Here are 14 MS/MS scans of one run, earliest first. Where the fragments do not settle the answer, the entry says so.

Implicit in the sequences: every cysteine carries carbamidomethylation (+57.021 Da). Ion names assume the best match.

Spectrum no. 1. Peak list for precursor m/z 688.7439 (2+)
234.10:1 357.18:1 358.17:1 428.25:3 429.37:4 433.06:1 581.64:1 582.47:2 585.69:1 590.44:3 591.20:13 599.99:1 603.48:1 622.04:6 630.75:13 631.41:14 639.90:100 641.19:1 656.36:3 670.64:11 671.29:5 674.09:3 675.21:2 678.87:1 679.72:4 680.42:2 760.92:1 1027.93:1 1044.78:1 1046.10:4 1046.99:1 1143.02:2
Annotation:
y6: 674.09
y6-H2O: 656.36
prec-H3PO4^2: 639.90
prec-H2O^2: 679.72
y6 isotope: 675.21
Likeliest peptide: S[Phospho]HSGSS[Phospho]PEVDSK (low, 40%); or S[Phospho]HSGS[Phospho]SPEVDSK (very low, 15%); or S[Phospho]HS[Phospho]GSSPEVDSK (very low, 15%); or SHS[Phospho]GSS[Phospho]PEVDSK (very low, 10%)
Localization is not certain.

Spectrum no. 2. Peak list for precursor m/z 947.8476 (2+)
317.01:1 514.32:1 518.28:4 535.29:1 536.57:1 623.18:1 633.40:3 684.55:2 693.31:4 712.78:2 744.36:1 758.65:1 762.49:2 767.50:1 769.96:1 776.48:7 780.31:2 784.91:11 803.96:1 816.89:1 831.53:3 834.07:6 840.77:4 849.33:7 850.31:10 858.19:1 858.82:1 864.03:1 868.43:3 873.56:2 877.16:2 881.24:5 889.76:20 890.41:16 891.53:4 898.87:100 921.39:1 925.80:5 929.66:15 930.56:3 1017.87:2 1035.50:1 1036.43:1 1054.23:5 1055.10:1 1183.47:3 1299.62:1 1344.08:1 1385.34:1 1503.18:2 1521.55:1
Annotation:
y4: 518.28
y5 +D: 633.40
y6 +E: 762.49
y9 +EYE: 1183.47
y11^2 +SD: 693.31
y13^2 +NS[Phospho]: 834.07
y13-H3PO4^2: 784.91
b13-H3PO4: 1521.55
prec-H3PO4^2: 898.87
Likeliest peptide: [Acetyl]-ADNS[Phospho]SDEYEEDNKEK (medium, 80%); or [Acetyl]-ADNSS[Phospho]DEYEEDNKEK (very low, 20%)
Localization is not certain.

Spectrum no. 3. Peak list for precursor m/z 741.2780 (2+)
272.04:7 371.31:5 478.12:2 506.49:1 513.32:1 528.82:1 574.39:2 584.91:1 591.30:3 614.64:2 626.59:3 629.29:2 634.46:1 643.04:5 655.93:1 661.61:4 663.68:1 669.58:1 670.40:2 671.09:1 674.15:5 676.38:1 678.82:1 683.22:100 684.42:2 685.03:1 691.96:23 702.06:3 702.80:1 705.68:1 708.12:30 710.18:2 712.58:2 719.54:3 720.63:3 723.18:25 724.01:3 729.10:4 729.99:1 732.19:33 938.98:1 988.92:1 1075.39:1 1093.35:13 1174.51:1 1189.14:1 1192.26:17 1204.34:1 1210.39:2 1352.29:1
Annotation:
y2 +PR: 272.04
y3 +V: 371.31
y7^2: 478.12
b8-H2O: 1093.35
b9-H2O: 1192.26
prec-H3PO4^2: 691.96
prec-H2O^2: 732.19
Likeliest peptide: EES[Phospho]TS[Phospho]CTRVPR (low, 45%); or EES[Phospho]TSCT[Phospho]RVPR (low, 45%); or EES[Phospho]T[Phospho]SCTRVPR (very low, 5%)
Localization is not certain.

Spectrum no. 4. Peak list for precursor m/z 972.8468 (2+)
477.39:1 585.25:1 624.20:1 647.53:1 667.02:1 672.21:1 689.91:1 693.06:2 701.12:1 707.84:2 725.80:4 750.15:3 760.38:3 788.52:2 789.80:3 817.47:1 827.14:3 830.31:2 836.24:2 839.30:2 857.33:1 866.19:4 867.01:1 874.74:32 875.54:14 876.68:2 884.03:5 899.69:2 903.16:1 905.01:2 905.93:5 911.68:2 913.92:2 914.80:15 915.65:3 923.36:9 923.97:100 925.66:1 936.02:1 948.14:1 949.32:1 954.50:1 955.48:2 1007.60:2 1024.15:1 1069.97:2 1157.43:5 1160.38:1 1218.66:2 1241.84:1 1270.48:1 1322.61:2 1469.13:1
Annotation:
b7-H3PO4: 857.33
a6: 760.38
prec-H3PO4^2: 923.97
Likeliest peptide: S[Phospho]YEQSLS[Phospho]DSSSHSQDK (low, 40%); or S[Phospho]YEQSLSDS[Phospho]SSHSQDK (very low, 15%); or S[Phospho]YEQSLSDSS[Phospho]SHSQDK (very low, 10%); or SYEQS[Phospho]LS[Phospho]DSSSHSQDK (very low, 5%)
Localization is not certain.

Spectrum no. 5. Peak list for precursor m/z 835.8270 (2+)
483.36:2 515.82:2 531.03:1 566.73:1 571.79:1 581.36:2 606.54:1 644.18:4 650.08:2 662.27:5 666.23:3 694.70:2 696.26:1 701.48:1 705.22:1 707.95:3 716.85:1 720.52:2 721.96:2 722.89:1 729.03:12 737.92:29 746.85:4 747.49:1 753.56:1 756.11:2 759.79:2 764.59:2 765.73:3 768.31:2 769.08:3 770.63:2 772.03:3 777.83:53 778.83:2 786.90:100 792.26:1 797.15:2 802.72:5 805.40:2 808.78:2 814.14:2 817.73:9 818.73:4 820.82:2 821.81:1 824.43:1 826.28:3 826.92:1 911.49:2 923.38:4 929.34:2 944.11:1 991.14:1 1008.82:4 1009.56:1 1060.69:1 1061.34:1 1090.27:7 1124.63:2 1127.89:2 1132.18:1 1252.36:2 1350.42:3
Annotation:
y6: 662.27
y9 +GGF: 923.38
y10 +S[Phospho]: 1090.27
b12: 1350.42
y6-H2O: 644.18
b6-H3PO4: 650.08
b12-H3PO4: 1252.36
prec-H3PO4^2: 786.90
Likeliest peptide: AS[Phospho]SRVS[Phospho]GGFPEDSSK (low, 55%); or ASS[Phospho]RVS[Phospho]GGFPEDSSK (low, 40%)
Localization is not certain.

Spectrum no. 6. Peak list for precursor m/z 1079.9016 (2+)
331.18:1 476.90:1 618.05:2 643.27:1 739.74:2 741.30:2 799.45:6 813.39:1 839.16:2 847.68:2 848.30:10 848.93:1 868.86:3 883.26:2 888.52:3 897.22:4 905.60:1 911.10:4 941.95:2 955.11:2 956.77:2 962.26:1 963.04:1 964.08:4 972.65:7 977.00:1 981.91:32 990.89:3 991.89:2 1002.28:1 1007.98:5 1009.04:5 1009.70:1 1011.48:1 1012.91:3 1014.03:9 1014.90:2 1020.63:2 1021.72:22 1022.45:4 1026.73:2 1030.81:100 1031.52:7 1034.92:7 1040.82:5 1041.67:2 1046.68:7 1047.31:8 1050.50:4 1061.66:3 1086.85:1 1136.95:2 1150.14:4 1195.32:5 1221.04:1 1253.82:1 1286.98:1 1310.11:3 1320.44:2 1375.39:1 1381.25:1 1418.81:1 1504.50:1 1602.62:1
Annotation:
y6: 839.16
y10: 1195.32
y11 +D: 1310.11
y15^2: 868.86
y16^2 +G: 897.22
b9: 964.08
b10 +A: 1034.92
b11 +D: 1150.14
y8-H3PO4: 911.10
y16-H3PO4^2: 848.30
prec-H3PO4^2: 1030.81
Likeliest peptide: SYDGPEEADADGLS[Phospho]DKSS[Phospho]R (low, 50%); or SYDGPEEADADGLS[Phospho]DKS[Phospho]SR (low, 45%); or SYDGPEEADADGLSDKS[Phospho]S[Phospho]R (very low, 5%)
Localization is not certain.

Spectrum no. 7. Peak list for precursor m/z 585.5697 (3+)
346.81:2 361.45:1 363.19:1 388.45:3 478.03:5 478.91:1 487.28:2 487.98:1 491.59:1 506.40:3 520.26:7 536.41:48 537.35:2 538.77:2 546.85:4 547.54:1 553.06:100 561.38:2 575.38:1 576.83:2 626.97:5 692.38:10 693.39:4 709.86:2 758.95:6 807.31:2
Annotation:
y12^2: 626.97
y14^2 +PS[Phospho]: 758.95
y14^3: 506.40
y14-H3PO4^2: 709.86
b10-H3PO4^2: 520.26
prec-H3PO4^3: 553.06
Likeliest peptide: AS[Phospho]PS[Phospho]PPSHTDGAMLAR (fairly high, 85%)

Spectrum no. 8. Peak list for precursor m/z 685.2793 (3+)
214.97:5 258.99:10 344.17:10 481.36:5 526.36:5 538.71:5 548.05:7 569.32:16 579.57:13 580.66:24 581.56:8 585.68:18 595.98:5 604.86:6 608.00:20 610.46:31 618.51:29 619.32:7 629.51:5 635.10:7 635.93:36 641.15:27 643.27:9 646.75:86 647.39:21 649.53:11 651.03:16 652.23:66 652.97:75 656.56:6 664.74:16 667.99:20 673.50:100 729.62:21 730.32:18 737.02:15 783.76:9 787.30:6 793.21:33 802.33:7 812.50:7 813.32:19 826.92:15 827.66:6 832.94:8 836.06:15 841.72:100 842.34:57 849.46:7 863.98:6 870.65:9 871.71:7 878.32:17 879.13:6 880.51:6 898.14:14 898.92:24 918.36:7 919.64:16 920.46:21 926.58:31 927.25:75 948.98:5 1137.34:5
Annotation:
y6: 610.46
y10: 1137.34
y10^2: 569.32
y13^2 +PSH: 729.62
y14^2 +S[Phospho]: 813.32
y15^2 +G: 841.72
y17^2 +GL: 927.25
y17^3: 618.51
y18^3 +S: 647.39
b3 +NSG: 258.99
y15-H3PO4^2: 793.21
y15-H2O^2: 832.94
y16-H3PO4^2: 849.46
a4: 344.17
prec-H3PO4^3: 652.97
Likeliest peptide: NSGLGS[Phospho]PSHLCSS[Phospho]PPGPSR (medium, 70%); or NSGLGS[Phospho]PSHLCS[Phospho]SPPGPSR (very low, 15%)
Localization is not certain.

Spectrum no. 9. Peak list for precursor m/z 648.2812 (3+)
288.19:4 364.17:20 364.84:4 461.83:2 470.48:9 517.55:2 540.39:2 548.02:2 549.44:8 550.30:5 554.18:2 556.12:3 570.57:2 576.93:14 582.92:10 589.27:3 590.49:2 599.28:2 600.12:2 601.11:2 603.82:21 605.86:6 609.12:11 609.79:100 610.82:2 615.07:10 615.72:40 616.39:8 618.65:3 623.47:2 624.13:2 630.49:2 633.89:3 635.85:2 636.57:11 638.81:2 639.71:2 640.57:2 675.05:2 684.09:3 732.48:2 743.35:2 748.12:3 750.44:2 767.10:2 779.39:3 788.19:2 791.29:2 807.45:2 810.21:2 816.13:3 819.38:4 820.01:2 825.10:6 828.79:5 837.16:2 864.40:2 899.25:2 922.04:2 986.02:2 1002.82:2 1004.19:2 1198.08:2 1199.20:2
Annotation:
y2 +LR: 288.19
y8^2: 470.48
y10^2 +GT: 549.44
y11^2 +L: 605.86
b3 +VPS[Phospho]: 364.17
b11^2: 609.12
y10-H2O^2: 540.39
y13-H3PO4^2: 684.09
y15-H3PO4^2: 825.10
y15-H2O^3: 576.93
b15-H3PO4^2: 779.39
b15-H2O^2: 819.38
y15^3 or y16-H3PO4^3: 582.92
prec-H3PO4^3: 615.72
Likeliest peptide: VPS[Phospho]DSS[Phospho]LGTPDGRPELR (low, 40%); or VPSDS[Phospho]S[Phospho]LGTPDGRPELR (very low, 25%); or VPS[Phospho]DS[Phospho]SLGTPDGRPELR (very low, 15%); or VPS[Phospho]DSSLGT[Phospho]PDGRPELR (very low, 10%)
Localization is not certain.

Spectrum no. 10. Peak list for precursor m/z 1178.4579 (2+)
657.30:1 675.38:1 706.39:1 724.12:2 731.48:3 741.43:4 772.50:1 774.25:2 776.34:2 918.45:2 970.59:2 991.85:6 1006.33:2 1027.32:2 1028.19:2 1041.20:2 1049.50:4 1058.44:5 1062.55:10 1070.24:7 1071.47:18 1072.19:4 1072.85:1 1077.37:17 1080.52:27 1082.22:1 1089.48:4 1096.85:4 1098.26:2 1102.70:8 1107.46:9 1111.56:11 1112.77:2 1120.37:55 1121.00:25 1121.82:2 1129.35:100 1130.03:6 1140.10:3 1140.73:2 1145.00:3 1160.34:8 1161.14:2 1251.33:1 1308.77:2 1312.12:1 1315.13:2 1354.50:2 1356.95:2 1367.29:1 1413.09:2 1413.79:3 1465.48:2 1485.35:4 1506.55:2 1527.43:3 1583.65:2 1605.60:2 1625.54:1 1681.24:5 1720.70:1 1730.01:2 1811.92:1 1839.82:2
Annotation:
y6: 731.48
y8 +S[Phospho]E: 1027.32
y9 +L: 1140.73
y12 +GSE: 1413.79
y16^2: 991.85
y18^2 +GN: 1077.37
y19^2 +S: 1121.00
b7: 776.34
b14: 1625.54
y14-H3PO4: 1583.65
y19-H3PO4^2: 1072.19
b10-NH3: 1070.24
b14-H3PO4: 1527.43
prec-H3PO4^2: 1129.35
Likeliest peptide: DSGNWDTS[Phospho]GSELS[Phospho]EGELEKR (medium, 70%); or DSGNWDTSGS[Phospho]ELS[Phospho]EGELEKR (very low, 20%); or DSGNWDTS[Phospho]GS[Phospho]ELSEGELEKR (very low, 5%)
Localization is not certain.

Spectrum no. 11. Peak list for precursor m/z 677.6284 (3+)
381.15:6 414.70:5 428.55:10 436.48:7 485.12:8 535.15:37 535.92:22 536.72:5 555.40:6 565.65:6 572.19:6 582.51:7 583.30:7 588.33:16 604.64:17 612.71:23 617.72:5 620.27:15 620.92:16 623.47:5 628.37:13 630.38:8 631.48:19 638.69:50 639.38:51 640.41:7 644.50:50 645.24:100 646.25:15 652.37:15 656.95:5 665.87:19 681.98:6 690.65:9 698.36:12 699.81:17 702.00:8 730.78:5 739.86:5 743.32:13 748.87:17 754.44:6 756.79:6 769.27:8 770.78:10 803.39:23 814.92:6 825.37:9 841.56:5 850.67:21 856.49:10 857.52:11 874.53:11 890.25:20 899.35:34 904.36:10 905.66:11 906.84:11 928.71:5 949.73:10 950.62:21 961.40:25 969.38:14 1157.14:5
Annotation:
y3 +FSK: 381.15
y5 +PG: 535.15
y8 +DSS[Phospho]: 904.36
y9 +G: 961.40
y11^2 +LT: 588.33
b7: 743.32
b8 +I: 856.49
b8^2: 428.55
b9 +L: 969.38
b9^2: 485.12
b14^2: 748.87
b17^2 +PGF: 899.35
y13-H3PO4^2: 652.37
b9-H3PO4^2: 436.48
b12-H2O^2: 612.71
b14-H3PO4^2: 699.81
b14-H2O^2: 739.86
b17-H3PO4^2: 850.67
prec-H3PO4^3: 645.24
Likeliest peptide: HGS[Phospho]GPNIILTGDSS[Phospho]PGFSK (fairly high, 90%); or HGS[Phospho]GPNIILTGDS[Phospho]SPGFSK (very low, 5%)
Localization is not certain.

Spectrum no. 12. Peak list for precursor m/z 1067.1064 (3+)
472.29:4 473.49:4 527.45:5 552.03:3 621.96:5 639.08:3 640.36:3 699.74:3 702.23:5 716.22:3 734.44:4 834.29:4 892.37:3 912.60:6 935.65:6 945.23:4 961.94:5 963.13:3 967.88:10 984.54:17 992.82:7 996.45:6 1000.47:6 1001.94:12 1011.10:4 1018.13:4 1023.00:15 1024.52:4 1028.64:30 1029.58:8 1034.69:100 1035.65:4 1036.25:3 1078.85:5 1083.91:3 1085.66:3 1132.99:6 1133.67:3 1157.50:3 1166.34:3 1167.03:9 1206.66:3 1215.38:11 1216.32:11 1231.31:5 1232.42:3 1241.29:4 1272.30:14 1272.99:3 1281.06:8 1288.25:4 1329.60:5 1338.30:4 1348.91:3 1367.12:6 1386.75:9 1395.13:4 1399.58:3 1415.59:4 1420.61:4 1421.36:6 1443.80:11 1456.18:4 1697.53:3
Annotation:
y4: 472.29
y6 +ED: 716.22
y16^2: 984.54
y20^2: 1215.38
y21^2 +I: 1272.30
y22^2 +D: 1329.60
y23^2 +N: 1386.75
y24^2 +N: 1443.80
b12: 1399.58
y16-H3PO4^2: 935.65
y17-H3PO4^2: 992.82
y25-H3PO4^3: 967.88
b6-NH3: 640.36
b19-H3PO4^2: 1078.85
b25-H3PO4^2: 1415.59
y18-H3PO4^2 or b9-H2O: 1028.64
prec-H3PO4^3: 1034.69
Likeliest peptide: LSLNNDIFEADS[Phospho]DS[Phospho]DQQSDTKEDISPR (low, 45%); or LSLNNDIFEADSDS[Phospho]DQQS[Phospho]DTKEDISPR (very low, 20%); or LSLNNDIFEADS[Phospho]DSDQQS[Phospho]DTKEDISPR (very low, 10%)
Localization is not certain.

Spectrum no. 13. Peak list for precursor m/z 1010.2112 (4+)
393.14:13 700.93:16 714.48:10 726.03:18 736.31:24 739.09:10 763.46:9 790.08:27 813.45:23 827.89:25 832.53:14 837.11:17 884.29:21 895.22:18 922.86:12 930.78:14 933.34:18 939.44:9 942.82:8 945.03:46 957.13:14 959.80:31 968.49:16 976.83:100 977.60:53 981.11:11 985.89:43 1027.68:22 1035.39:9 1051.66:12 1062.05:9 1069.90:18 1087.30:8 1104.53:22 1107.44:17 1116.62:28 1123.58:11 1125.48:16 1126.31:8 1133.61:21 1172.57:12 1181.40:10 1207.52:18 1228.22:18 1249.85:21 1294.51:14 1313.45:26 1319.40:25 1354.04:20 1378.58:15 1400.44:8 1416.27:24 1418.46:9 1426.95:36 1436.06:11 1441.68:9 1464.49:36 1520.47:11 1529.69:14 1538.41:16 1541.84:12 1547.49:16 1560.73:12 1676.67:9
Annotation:
y7: 813.45
y15: 1676.67
y18^2 +ATS: 968.49
y29^2: 1547.49
b14: 1313.45
b15 +S: 1400.44
b15^2: 700.93
b28^2: 1436.06
b28-H2O^2: 1426.95
y13^2 or y6: 726.03
b24-H2O^2 or a13: 1172.57
b25-H3PO4^2 or b24^2: 1181.40
b26^2 or b27-H3PO4^2: 1294.51
b30-H3PO4^2 or b29^2: 1464.49
prec-H3PO4^4: 985.89
Likeliest peptide: HSSFADTGAAPSALSPES[Phospho]PVLATSPEPWGPSLSAS[Phospho]PESR (low, 50%); or HSSFADTGAAPSALSPES[Phospho]PVLATSPEPWGPSLSASPES[Phospho]R (very low, 25%); or HSSFADTGAAPSALSPES[Phospho]PVLATSPEPWGPSLS[Phospho]ASPESR (very low, 5%)
Localization is not certain.

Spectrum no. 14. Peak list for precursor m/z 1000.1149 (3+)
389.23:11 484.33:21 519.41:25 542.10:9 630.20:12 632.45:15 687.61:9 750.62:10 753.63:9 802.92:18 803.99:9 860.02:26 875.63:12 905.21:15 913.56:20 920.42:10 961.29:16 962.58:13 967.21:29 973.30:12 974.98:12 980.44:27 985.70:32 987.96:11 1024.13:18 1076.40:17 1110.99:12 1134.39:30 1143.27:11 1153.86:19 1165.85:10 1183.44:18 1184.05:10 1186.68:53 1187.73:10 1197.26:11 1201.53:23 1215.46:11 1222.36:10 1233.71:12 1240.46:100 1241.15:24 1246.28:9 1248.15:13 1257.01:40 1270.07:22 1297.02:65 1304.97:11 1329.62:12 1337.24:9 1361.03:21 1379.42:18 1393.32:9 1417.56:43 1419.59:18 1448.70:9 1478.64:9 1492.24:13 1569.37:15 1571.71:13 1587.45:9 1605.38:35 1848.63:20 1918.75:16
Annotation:
y4: 519.41
y5 +I: 632.45
y20^2: 1153.86
b9: 967.21
b9^2: 484.33
b13^2: 753.63
b14 +V: 1605.38
b17 +GGE: 1848.63
b21^2: 1134.39
b22^2 +V: 1184.05
b23^2 +I: 1240.46
b24^2 +L: 1297.02
b14-H2O: 1587.45
b26-H2O^2: 1417.56
b25^2 or y24-H2O^2: 1361.03
Likeliest peptide: TASPDGYDCYFDNVGGEFSNAVILQMK (fairly high, 90%)

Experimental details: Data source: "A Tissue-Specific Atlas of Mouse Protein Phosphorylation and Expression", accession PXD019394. Species: Mus musculus. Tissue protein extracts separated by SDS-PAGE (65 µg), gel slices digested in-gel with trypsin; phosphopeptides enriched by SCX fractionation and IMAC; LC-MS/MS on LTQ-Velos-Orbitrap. Sample conditions: run type: fraction series; material: testis; extract: phosphopeptides, SCX-IMAC enrichment; fraction: 5. The digesting enzyme was trypsin. The method of fragmentation was CID. Fragment tolerance: 0.5 m/z.